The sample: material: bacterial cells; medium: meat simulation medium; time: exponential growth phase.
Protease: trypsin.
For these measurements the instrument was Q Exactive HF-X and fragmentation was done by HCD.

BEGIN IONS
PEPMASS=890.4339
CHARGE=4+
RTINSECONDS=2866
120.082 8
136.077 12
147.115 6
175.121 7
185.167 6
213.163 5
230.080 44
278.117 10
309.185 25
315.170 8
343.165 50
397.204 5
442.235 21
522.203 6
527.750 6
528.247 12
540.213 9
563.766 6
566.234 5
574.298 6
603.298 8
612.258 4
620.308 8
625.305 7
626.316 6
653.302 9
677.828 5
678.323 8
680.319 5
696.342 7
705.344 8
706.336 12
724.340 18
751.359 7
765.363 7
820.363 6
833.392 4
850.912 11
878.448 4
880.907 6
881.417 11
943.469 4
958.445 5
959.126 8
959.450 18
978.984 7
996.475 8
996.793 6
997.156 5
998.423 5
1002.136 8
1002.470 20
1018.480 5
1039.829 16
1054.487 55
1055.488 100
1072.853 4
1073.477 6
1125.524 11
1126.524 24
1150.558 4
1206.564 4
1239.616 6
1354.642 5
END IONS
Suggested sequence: DNLVIETW[+31.9898]QQDEVAGKPGAINHISM[+15.9949]DTTNADK, 0.35; or other, 0.65
Fragment ions: y1 147.115, b2 230.080, a3 315.170, b3 343.165, b4 442.235, y14-NH3²⁺ 765.363, y16²⁺ 850.912, y18²⁺ 943.469, y26³⁺ 959.126, y19²⁺ 978.984, y9 998.423, y27³⁺ 1002.136, y27³⁺ iso1 1002.470, y28³⁺ 1039.829, y29³⁺ 1072.853, y22²⁺ 1150.558